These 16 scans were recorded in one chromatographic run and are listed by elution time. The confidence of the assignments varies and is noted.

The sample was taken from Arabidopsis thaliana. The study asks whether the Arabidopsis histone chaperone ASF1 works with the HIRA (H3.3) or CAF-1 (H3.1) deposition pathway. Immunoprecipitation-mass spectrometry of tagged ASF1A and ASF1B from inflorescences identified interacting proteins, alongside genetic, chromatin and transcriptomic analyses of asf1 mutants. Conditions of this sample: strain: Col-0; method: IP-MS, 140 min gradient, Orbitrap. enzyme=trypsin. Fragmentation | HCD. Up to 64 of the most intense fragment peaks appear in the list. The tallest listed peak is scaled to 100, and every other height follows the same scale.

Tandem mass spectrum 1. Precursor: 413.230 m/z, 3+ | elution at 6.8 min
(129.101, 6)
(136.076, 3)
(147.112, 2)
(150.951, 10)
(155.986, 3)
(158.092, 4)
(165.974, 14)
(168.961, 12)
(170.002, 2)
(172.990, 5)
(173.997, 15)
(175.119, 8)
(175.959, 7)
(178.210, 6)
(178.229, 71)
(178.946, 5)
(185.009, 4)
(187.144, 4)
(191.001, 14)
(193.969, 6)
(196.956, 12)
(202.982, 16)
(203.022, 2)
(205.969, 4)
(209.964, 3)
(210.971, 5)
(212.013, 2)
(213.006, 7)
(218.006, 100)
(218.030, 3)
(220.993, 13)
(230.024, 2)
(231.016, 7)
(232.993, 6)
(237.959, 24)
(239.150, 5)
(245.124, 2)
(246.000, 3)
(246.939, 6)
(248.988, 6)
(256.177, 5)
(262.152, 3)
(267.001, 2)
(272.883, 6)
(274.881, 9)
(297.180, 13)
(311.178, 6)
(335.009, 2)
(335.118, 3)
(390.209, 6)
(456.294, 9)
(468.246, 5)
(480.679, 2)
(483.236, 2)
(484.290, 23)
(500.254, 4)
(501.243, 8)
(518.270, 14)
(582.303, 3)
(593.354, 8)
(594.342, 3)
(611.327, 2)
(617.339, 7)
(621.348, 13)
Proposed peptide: VRVEHVQQSR [confident]
Fragment annotation:
158.092: y1-NH3
175.119: y1
239.150: b2-NH3
245.124: y2-NH3
256.177: b2
262.152: y2
311.178: b5^2
390.209: y3
456.294: a4
484.290: b4
500.254: y4-H2O
501.243: y4-NH3
518.270: y4
593.354: a5
617.339: y5
621.348: b5

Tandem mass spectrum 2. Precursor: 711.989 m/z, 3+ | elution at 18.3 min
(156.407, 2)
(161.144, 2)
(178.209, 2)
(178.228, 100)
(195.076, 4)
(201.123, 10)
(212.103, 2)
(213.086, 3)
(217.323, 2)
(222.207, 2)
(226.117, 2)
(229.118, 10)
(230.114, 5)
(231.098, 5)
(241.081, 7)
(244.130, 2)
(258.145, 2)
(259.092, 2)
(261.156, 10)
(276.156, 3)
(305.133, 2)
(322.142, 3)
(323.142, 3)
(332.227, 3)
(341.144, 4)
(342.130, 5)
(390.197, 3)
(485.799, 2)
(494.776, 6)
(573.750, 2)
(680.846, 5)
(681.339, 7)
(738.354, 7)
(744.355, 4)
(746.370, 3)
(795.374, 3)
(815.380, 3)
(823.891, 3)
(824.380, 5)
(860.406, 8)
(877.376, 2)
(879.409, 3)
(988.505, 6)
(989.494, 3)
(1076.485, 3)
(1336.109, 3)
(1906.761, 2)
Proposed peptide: EETQGNN[Deamidated]GESVKNENLENK [fairly confident]
Fragment annotation:
231.098: a2
241.081: b2-H2O
244.130: y2-NH3
259.092: b2
261.156: y2
342.130: b3-H2O
390.197: y3
680.846: y12^2
738.354: y13^2
746.370: y6
795.374: y14^2
815.380: y15-NH3^2
823.891: y15^2
860.406: y7
879.409: y16-NH3^2
988.505: y8

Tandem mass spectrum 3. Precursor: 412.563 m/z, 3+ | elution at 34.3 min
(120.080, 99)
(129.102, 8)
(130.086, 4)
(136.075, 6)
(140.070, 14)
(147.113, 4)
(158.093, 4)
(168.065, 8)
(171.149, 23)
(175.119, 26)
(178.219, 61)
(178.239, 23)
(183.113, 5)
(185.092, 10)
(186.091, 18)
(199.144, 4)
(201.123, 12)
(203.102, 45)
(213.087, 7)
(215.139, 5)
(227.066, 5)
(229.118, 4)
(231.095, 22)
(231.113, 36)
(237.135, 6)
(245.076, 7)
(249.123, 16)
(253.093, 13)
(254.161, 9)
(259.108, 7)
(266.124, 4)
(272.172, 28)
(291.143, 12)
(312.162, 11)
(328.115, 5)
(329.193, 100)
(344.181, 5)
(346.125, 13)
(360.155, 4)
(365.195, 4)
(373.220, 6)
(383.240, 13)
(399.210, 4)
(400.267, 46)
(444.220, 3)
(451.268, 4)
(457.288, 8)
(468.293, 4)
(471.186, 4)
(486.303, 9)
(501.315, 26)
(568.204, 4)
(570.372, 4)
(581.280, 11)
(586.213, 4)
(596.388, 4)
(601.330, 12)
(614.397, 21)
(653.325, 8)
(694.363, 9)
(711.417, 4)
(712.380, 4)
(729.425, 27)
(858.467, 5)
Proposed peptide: VVTEIIHDPGR [confident]
Fragment annotation:
158.093: y1-NH3
171.149: a2
175.119: y1
199.144: b2
291.143: y5^2
329.193: y3
344.181: internal-TEI
444.220: y4
581.280: y5
694.363: y6

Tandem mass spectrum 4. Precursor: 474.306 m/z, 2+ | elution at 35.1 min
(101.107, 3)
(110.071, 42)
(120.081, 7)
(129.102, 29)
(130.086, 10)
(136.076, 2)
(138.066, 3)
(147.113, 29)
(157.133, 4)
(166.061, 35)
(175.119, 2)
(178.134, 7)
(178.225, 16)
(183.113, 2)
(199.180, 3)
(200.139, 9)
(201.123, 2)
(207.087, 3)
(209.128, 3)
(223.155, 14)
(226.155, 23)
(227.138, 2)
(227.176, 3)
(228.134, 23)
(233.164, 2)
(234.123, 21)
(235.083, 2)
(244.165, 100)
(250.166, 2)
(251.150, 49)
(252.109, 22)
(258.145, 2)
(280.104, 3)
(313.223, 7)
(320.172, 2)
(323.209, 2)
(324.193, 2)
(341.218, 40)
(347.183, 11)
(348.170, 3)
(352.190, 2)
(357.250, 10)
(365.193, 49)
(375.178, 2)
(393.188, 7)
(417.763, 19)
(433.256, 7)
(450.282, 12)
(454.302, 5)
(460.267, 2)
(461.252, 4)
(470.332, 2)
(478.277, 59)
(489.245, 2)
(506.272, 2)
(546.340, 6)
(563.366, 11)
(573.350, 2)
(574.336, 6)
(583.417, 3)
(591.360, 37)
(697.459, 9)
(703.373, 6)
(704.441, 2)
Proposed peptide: IHNLLLPK [confident]
Fragment annotation:
101.107: Imm-K
110.071: Imm-H
129.102: y1-H2O
130.086: y1-NH3
147.113: y1
199.180: internal-LL-CO
200.139: internal-NL-CO
223.155: a2
226.155: y2-H2O
227.138: y2-NH3
227.176: internal-LL
228.134: internal-NL
244.165: y2
251.150: b2
252.109: internal-HN
341.218: internal-NLL
347.183: b3-H2O
348.170: b3-NH3
357.250: y3
365.193: b3
417.763: y7^2
450.282: a4
454.302: internal-NLLL
460.267: b4-H2O
461.252: b4-NH3
470.332: y4
478.277: b4
563.366: a5
573.350: b5-H2O
574.336: b5-NH3
583.417: y5
591.360: b5
697.459: y6
704.441: b6

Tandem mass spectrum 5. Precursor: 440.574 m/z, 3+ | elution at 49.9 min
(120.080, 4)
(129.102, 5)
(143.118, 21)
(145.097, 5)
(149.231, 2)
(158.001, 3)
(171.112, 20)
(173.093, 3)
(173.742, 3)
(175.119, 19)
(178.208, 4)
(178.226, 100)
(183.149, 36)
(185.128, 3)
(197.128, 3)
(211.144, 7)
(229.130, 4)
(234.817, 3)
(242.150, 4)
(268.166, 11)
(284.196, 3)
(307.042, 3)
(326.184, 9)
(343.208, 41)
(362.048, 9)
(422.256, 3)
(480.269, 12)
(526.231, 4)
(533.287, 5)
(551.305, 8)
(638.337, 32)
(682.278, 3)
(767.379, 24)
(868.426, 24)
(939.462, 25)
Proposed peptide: PLGLATESAHPAR [confident]
Fragment annotation:
143.118: internal-LG-CO
145.097: internal-AT-CO
171.112: internal-LG
173.093: internal-AT
175.119: y1
183.149: a2
185.128: internal-LA
211.144: b2
229.130: y2-NH3
242.150: internal-GLA
268.166: b3
284.196: internal-LGL
326.184: y3-NH3
343.208: y3
480.269: y4
551.305: y5
638.337: y6
767.379: y7
868.426: y8
939.462: y9

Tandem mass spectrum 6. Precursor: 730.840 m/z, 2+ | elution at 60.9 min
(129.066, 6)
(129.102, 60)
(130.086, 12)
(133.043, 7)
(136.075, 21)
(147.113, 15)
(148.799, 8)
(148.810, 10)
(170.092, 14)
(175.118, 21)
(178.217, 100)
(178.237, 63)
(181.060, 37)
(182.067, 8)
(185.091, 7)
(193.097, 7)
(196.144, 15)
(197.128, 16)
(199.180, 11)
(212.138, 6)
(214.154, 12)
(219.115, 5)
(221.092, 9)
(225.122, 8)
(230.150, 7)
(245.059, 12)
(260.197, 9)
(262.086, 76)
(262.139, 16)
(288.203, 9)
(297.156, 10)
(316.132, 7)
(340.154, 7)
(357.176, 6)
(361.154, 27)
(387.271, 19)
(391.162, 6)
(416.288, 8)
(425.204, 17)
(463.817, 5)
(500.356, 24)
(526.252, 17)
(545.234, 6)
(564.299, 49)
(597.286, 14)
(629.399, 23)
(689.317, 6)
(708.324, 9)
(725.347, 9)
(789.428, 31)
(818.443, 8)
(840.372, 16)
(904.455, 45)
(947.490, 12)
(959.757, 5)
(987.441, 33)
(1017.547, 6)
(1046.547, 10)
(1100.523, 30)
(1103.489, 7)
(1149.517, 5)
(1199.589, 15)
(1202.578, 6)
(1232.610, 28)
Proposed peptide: NM[Oxidation]VLFDQATYDK [confident]
Fragment annotation:
129.102: y1-H2O
130.086: y1-NH3
136.075: Imm-Y
147.113: y1
245.059: b2-NH3
262.086: b2
262.139: y2
297.156: b3-CH4SO
361.154: b3
391.162: internal-FDQ
425.204: y3
526.252: y4
597.286: y5
708.324: y6-NH3
725.347: y6
840.372: y7
987.441: y8
1100.523: y9
1199.589: y10

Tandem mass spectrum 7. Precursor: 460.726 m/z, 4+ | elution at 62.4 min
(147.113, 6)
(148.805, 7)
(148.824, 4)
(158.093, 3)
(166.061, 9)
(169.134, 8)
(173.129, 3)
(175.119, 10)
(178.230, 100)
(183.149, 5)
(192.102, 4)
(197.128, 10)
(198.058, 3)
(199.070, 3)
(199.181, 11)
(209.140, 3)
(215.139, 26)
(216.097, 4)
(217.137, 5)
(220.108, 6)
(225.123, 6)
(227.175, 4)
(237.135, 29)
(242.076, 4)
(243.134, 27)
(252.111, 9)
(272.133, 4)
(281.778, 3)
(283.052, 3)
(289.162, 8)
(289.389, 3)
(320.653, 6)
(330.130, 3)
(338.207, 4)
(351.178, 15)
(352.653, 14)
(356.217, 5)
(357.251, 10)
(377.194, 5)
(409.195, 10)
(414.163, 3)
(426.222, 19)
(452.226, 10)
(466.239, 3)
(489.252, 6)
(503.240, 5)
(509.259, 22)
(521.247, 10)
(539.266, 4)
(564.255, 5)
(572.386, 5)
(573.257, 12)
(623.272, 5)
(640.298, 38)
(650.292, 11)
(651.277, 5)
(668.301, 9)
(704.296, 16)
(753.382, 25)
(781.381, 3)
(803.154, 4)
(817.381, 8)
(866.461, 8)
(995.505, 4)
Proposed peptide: VHNTSELELLMM[Oxidation]HNR [fairly confident]
Fragment annotation:
158.093: y1-NH3
175.119: y1
209.140: a2
237.135: b2
272.133: y2-NH3
289.162: y2
320.653: y5-CH4SO^2
338.207: internal-LEL-H2O
351.178: b3
352.653: y5^2
356.217: internal-LEL
377.194: y6-CH4SO^2
409.195: y6^2
426.222: y3
452.226: b4
509.259: y4-CH4SO
521.247: b5-H2O
573.257: y4
640.298: y5-CH4SO
650.292: b6-H2O
651.277: b6-NH3
668.301: b6
704.296: y5
753.382: y6-CH4SO
781.381: b7
817.381: y6
995.505: y8-CH4SO

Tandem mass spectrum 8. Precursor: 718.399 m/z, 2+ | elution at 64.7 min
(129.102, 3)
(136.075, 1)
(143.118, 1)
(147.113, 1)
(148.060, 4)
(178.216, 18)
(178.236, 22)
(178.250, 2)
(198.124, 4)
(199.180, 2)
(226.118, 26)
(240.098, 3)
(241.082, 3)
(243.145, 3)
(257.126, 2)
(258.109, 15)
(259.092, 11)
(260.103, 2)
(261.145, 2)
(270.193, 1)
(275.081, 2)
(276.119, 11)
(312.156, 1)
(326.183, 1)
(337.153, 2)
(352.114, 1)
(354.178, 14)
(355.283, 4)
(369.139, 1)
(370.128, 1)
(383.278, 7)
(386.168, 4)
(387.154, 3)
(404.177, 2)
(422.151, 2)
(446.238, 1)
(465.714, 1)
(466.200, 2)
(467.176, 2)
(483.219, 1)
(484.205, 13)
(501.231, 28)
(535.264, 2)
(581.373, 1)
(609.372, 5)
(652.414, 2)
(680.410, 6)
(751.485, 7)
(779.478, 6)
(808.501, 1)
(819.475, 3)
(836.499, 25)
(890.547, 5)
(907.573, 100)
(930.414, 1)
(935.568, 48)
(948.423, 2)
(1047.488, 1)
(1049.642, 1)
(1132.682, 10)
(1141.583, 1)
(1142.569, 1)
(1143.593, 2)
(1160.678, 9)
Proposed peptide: RIIPEAVGVPQQE [confident]
Fragment annotation:
148.060: y1
198.124: internal-PQ-CO
226.118: internal-PQ
257.126: internal-QQ
258.109: y2-H2O
259.092: y2-NH3
270.193: b2
276.119: y2
354.178: internal-PQQ
355.283: a3
383.278: b3
386.168: y3-H2O
387.154: y3-NH3
404.177: y3
483.219: y4-H2O
484.205: y4-NH3
501.231: y4
581.373: a5
609.372: b5
652.414: a6
680.410: b6
751.485: a7
779.478: b7
808.501: a8
819.475: b8-NH3
836.499: b8
907.573: a9
935.568: b9
1132.682: a11
1160.678: b11

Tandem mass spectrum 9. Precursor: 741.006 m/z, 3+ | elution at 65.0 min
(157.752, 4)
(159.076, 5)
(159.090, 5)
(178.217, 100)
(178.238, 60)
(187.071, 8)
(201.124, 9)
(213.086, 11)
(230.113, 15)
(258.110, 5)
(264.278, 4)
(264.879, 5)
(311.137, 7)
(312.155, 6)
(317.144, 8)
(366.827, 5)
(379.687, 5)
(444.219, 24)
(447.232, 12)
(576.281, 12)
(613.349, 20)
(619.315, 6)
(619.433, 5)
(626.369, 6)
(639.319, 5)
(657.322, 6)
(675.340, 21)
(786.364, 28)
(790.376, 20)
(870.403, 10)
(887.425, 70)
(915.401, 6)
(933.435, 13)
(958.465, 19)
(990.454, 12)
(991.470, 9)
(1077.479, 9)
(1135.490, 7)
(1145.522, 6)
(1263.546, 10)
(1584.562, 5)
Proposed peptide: KPGS[Formyl]GTTEFGSGEAPDVENWK [tentative]; else KPGSGTT[Formyl]EFGSGEAPDVENWK [doubtful]; else KPGSGT[Formyl]TEFGSGEAPDVENWK [doubtful]; else [Formyl]-KPGSGTTEFGSGEAPDVENWK [doubtful]
The fragments leave the site open.
Fragment annotation (best match):
159.076: internal-GT
159.090: Imm-W
187.071: internal-GE
213.086: internal-PD
258.110: internal-GEA
312.155: internal-PDV
444.219: y7^2
447.232: y3
576.281: y4
639.319: b7-H2O
657.322: b7
675.340: y5
786.364: b8
790.376: y6
870.403: y7-NH3
887.425: y7
933.435: b9
958.465: y8
990.454: b10
1077.479: b11
1263.546: b13

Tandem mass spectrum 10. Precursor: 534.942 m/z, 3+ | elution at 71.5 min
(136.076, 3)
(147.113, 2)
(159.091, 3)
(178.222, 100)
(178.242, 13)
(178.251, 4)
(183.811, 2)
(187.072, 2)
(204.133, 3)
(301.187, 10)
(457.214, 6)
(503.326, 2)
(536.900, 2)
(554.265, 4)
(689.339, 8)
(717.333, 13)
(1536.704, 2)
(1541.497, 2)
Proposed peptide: RNGEPYLGEVWPGK as its M+1 isotope [fairly confident]
Fragment annotation:
136.076: Imm-Y
147.113: y1
159.091: Imm-W
204.133: y2
301.187: y3
457.214: b4
554.265: b5
689.339: a6
717.333: b6

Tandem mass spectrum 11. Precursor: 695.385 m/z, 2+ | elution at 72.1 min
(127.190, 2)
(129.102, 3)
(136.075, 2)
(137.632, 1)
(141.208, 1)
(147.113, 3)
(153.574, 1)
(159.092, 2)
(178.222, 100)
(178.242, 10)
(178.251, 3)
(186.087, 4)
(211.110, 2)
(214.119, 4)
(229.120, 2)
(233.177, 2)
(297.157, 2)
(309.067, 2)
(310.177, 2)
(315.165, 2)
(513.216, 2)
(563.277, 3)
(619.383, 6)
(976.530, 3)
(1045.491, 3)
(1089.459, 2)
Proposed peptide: VNTVEVEPLVYK [fairly confident]
Fragment annotation:
129.102: y1-H2O
136.075: Imm-Y
147.113: y1
214.119: b2
297.157: b3-H2O
310.177: y2
315.165: b3
619.383: y5
976.530: y8

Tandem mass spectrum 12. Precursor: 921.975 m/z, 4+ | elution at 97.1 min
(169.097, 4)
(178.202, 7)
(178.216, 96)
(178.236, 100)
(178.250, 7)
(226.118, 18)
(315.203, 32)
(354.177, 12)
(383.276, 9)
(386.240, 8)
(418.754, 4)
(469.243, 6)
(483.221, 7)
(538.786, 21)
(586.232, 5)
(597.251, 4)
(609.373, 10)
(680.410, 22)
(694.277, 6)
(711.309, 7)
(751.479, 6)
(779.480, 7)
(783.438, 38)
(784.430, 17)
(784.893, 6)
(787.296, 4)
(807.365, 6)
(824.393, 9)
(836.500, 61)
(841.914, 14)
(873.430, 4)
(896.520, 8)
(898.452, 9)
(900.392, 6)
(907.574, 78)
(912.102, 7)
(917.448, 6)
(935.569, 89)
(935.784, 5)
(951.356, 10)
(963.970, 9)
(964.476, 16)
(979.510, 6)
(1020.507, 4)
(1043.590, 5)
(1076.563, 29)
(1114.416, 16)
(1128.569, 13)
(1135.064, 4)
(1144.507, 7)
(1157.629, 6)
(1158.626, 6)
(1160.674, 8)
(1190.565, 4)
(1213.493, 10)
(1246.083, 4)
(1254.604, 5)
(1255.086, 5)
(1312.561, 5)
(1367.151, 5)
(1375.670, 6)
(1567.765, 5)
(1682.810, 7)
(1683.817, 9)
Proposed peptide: RIIPEAVGVPQQENNIMIN[Deamidated]GESHNFLPASAAAPAK [tentative]; else RIIPEAVGVPQQENNIMINGESHN[Deamidated]FLPASAAAPAK [doubtful]
The fragments leave the site open.
Fragment annotation (best match):
315.203: y3
354.177: internal-PQQ
383.276: b3
386.240: y4
418.754: b8^2
469.243: internal-PASAAA
483.221: internal-PQQE
609.373: b5
680.410: b6
711.309: internal-PQQENN
751.479: a7
779.480: b7
783.438: y9
836.500: b8
841.914: y17^2
896.520: y10
898.452: y18^2
907.574: a9
917.448: y26^3
935.569: b9
963.970: y19^2
964.476: y19^2 13C
1020.507: y20^2
1043.590: y11
1157.629: y12
1158.626: y12 13C
1160.674: b11
1190.565: y23-NH3^2
1254.604: y24-NH3^2
1367.151: y26-NH3^2
1375.670: y26^2
1682.810: y17
1683.817: y17 13C

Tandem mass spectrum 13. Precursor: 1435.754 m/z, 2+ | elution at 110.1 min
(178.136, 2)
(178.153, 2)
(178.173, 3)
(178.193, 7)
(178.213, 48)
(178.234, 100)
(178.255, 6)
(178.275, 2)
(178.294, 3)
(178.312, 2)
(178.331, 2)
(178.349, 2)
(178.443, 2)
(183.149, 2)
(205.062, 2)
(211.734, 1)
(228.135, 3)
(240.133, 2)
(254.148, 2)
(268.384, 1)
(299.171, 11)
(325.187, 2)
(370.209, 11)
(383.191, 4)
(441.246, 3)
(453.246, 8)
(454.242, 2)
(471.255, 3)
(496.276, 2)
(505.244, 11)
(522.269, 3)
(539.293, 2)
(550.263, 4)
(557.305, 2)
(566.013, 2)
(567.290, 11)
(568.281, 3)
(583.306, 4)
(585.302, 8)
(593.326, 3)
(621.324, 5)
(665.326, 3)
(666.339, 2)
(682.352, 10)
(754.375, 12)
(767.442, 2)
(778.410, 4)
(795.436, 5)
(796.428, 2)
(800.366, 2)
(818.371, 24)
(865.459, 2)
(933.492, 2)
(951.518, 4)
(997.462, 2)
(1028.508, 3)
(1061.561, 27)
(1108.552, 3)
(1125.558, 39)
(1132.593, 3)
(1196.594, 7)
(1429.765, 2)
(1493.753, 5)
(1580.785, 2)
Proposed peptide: [Carbamidomethyl]-IGAATNPIPVADISPTVAPPIPSEPM[Oxidation]NK [leaning]
Fragment annotation:
228.135: b2
299.171: b3
325.187: internal-NPI
370.209: b4
383.191: internal-PVAD
441.246: y4-CH4SO
453.246: b5-H2O
471.255: b5
496.276: internal-PVADI
505.244: y4
557.305: a6
567.290: b6-H2O
583.306: internal-PVADIS
585.302: b6
593.326: internal-PIPVAD
621.324: internal-PPIPSE
665.326: b7-NH3
682.352: b7
754.375: y7-CH4SO
767.442: a8
778.410: b8-NH3
795.436: b8
800.366: y7-H2O
818.371: y7
1028.508: y9
1061.561: y10-CH4SO
1125.558: y10
1132.593: y11-CH4SO
1196.594: y11
1429.765: y14-CH4SO
1493.753: y14
1580.785: y15

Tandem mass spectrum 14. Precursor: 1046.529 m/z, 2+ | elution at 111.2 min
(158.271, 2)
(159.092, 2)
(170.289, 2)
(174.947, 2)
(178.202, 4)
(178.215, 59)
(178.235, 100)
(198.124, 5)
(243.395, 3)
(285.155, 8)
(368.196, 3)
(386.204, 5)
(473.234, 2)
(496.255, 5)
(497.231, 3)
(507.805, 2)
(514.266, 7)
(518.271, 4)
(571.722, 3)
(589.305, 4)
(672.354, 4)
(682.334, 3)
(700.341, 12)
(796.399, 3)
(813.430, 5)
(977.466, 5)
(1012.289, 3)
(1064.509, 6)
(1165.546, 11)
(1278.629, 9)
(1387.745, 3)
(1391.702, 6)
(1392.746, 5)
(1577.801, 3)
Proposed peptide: GGNSVVWLRKFSEEM[Oxidation]AHK as its M+1 isotope [tentative]
Fragment annotation:
159.092: Imm-W
496.255: b6-H2O
497.231: b6-NH3
514.266: b6
682.334: b7-H2O
700.341: b7
796.399: b8-NH3
813.430: b8
1278.629: y10
1391.702: y11
1577.801: y12

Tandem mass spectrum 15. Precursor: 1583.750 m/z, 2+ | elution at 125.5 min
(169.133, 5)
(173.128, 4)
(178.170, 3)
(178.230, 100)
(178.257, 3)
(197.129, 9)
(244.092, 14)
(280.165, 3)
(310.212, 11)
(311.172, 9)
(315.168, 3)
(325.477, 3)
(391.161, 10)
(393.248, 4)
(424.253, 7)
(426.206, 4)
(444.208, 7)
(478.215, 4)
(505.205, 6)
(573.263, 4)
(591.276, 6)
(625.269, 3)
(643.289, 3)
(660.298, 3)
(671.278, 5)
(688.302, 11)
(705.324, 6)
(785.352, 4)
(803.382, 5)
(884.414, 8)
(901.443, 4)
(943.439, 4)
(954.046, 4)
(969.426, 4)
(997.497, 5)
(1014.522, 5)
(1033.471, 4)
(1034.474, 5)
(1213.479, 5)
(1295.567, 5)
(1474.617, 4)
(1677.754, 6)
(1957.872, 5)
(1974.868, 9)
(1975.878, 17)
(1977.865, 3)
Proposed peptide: TVNEFNPVIIPSNGPLNFDETM[Oxidation]IEDESK as its M+1 isotope [fairly confident]
Fragment annotation:
173.128: a2
310.212: internal-PVI
311.172: internal-NPV
315.168: b3
391.161: internal-NEF
424.253: internal-NPVI
426.206: b4-H2O
444.208: b4
478.215: y4
505.205: internal-NEFN
573.263: b5-H2O
591.276: b5
688.302: b6-NH3
705.324: b6
785.352: b7-NH3
803.382: y7-CH4SO
884.414: b8-NH3
901.443: b8
997.497: b9-NH3
1014.522: b9
1033.471: y9-CH4SO
1034.474: y9-CH4SO 13C
1295.567: y11-CH4SO

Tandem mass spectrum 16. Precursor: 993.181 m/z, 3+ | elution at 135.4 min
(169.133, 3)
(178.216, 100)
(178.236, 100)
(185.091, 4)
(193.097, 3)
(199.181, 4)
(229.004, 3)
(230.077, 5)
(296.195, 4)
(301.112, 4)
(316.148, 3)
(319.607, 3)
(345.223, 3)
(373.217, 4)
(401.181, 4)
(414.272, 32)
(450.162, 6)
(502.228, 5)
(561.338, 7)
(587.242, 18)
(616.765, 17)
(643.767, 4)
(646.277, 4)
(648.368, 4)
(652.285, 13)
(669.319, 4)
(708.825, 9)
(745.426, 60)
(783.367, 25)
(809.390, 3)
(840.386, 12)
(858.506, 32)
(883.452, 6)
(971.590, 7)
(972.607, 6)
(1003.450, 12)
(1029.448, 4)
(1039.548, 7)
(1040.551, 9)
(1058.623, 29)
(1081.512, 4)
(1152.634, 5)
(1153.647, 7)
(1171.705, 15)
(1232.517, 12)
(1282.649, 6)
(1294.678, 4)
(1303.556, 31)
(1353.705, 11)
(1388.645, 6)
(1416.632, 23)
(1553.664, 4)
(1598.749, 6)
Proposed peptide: unidentified